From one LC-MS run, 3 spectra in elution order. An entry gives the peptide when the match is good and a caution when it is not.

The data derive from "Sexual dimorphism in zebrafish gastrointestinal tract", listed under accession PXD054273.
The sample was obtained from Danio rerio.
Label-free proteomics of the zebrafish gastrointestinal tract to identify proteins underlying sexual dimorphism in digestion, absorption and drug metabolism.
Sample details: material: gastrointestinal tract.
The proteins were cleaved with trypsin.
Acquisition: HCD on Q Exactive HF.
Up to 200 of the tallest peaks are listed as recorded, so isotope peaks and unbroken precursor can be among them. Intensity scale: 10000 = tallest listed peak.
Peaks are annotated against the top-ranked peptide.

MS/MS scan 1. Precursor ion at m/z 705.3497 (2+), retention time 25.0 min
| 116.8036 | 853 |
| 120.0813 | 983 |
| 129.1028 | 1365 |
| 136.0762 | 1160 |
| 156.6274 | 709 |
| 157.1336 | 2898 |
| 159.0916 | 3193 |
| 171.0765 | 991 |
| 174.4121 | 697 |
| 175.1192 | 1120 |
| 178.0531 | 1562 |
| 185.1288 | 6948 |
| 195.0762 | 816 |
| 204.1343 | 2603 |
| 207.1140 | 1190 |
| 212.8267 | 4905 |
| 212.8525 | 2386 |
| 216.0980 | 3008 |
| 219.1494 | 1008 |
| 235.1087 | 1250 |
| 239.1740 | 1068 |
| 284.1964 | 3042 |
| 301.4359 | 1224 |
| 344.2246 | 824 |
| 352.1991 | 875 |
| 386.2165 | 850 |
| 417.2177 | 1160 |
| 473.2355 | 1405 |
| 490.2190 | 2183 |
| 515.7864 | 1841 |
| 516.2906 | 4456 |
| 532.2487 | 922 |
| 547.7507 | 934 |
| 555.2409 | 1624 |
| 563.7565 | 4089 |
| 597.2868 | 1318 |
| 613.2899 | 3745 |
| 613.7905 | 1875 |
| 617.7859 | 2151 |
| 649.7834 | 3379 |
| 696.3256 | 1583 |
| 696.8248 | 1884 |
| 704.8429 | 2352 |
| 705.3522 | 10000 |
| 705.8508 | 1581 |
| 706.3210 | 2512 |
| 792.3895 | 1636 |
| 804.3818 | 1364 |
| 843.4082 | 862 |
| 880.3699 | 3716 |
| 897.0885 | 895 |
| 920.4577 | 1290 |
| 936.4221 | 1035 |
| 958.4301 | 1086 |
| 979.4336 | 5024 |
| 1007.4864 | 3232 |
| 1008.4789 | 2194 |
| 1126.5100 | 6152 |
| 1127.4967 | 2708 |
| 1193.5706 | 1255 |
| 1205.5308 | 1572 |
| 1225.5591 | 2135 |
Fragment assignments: 120.08 imm(F); 157.13 a2; 175.12 y1; 185.13 b2; 284.20 b3; 417.22 y3; 490.22 y8++; 532.25 y4; 555.24 y9-NH3++; 563.76 y9++; 613.29 y10++; 613.79 y10++ isotope; 705.35 precursor++; 705.85 precursor++ isotope; 880.37 y7; 979.43 y8; 1126.51 y9; 1225.56 y10
Candidate: ALVFVD[Dehydrated]NHDNQR
Confidence: 0.80
Lower-ranked matches: anything else (0.20)

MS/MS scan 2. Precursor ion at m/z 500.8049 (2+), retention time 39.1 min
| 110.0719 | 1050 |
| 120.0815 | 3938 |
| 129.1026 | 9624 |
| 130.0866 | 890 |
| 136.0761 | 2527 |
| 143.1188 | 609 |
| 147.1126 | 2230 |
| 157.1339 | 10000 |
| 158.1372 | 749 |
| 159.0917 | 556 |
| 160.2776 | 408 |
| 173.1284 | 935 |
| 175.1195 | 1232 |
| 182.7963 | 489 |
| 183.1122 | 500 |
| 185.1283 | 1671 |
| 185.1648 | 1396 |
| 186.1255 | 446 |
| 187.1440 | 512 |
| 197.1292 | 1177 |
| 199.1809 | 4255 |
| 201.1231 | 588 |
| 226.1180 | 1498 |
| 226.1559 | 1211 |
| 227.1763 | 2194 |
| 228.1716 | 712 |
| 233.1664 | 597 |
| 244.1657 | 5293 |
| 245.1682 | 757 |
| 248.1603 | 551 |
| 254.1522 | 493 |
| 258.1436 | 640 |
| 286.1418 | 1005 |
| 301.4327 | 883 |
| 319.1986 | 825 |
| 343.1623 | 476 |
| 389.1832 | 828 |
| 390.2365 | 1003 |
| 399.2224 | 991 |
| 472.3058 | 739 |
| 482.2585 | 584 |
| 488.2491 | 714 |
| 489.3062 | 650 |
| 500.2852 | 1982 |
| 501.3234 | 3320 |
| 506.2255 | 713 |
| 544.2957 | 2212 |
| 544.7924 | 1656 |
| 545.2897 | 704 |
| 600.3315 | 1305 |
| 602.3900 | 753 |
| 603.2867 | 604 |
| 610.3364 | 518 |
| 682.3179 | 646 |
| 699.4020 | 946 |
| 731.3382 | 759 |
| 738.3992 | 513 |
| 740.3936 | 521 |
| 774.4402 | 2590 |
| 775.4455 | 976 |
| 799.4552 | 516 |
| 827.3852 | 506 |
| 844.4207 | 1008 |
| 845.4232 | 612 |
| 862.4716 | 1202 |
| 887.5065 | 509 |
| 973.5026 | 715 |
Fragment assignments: 129.10 y1-H2O; 130.09 y1-NH3; 147.11 y1; 199.18 a2; 227.18 b2; 248.16 y2; 319.20 y3; 390.24 y4; 399.22 b3; 489.31 y5; 602.39 y6; 774.44 y7; 775.45 y7 isotope
Candidate: LLD[Carbamidomethyl]IVAATK
Confidence: 0.90
Matched intensity: 29%
Protein: Beta-hexosaminidase (hexb, A0A8M2BJ34)
Residues: 374-382
Species: Danio rerio

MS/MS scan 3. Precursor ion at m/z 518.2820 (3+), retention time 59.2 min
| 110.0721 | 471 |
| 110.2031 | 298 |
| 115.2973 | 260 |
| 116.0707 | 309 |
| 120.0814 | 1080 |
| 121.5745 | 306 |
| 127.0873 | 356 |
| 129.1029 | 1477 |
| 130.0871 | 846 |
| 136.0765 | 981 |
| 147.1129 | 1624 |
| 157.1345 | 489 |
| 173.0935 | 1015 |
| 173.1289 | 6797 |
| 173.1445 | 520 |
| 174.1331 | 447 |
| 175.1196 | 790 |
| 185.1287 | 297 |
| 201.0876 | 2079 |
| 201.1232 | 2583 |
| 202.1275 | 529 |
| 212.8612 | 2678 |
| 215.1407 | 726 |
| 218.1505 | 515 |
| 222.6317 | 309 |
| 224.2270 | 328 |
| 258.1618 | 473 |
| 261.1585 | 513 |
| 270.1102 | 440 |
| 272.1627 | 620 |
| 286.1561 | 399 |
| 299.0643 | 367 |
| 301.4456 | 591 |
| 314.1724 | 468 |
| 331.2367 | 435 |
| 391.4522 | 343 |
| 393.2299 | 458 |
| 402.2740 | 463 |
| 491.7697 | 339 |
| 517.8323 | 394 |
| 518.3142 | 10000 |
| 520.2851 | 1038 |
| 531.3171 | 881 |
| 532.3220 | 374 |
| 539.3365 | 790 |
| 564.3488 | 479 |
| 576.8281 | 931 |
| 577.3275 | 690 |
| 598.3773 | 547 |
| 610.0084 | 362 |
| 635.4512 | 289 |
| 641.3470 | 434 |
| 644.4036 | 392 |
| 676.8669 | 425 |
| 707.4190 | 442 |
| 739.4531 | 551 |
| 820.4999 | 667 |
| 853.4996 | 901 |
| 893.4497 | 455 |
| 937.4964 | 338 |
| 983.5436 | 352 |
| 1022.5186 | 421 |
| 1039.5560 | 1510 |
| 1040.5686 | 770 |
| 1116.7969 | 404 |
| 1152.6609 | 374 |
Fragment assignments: 110.07 imm(H); 129.10 y1-H2O; 130.09 y1-NH3; 147.11 y1; 157.13 LA-CO internal; 173.09 AE-CO internal; 173.13 a2; 174.13 a2 isotope; 185.13 LA internal; 201.09 AE internal; 201.12 b2; 202.13 b2 isotope; 272.16 b3; 314.17 LAE internal; 331.24 y3; 393.23 LHAA internal; 402.27 y4; 491.77 y9++; 520.29 y10++; 539.34 y5; 576.83 y11++; 577.33 y11++ isotope; 641.35 y12++; 676.87 y13++; 739.45 y7; 853.50 y8; 1022.52 y10-NH3; 1039.56 y10; 1040.57 y10 isotope; 1152.66 y11
Candidate: SLAELGENSLHAAIK
Confidence: 0.99
Matched intensity: 51%
Protein: UDP-glucuronosyltransferase (ugt5c3, A3KPS8)
Residues: 420-434
Species: Danio rerio
Termini: one end was not made by the enzyme